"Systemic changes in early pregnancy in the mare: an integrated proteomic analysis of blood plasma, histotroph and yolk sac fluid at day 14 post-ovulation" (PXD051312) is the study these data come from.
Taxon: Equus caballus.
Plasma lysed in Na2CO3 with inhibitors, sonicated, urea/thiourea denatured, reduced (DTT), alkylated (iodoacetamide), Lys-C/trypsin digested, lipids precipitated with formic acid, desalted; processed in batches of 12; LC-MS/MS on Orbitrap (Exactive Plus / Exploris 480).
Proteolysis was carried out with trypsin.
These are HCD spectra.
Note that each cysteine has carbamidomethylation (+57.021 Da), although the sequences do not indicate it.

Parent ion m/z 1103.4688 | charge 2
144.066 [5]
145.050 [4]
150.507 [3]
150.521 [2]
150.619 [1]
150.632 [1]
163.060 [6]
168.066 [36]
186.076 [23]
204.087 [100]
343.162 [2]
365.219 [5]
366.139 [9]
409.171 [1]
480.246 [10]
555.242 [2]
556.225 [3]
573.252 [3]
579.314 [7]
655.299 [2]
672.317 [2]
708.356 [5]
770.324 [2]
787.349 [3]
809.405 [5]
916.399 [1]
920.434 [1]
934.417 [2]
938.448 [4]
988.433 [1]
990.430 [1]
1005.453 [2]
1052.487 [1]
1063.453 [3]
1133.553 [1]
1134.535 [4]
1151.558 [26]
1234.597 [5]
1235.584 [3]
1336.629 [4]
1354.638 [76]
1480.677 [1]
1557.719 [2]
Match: VN[Glycan:HexNAc2Hex4]ETEVDFAK (prob. 90%)
Mass error: +1.1 ppm
Share of listed intensity explained: 89%
Neutral mass: 2204.923 Da
Fragment annotation: 144.066 [oxonium HexNAc fragment]; 168.066 [oxonium HexNAc-2H2O]; 186.076 [oxonium HexNAc-H2O]; 204.087 [oxonium HexNAc]; 343.162 [b3]; 365.219 [y3]; 366.139 [oxonium HexHexNAc]; 480.246 [y4]; 555.242 [b5-H2O]; 556.225 [b5-NH3]; 573.252 [b5]; 579.314 [y5]; 655.299 [b6-NH3]; 672.317 [b6]; 708.356 [y6]; 770.324 [b7-NH3]; 787.349 [b7]; 809.405 [y7]; 916.399 [b8-H2O]; 920.434 [y8-H2O]; 934.417 [b8]; 938.448 [y8]; 988.433 [b9-NH3]; 1005.453 [b9]; 1052.487 [y9]; 1151.558 [Y0]; 1354.638 [Y1]; 1557.719 [Y2]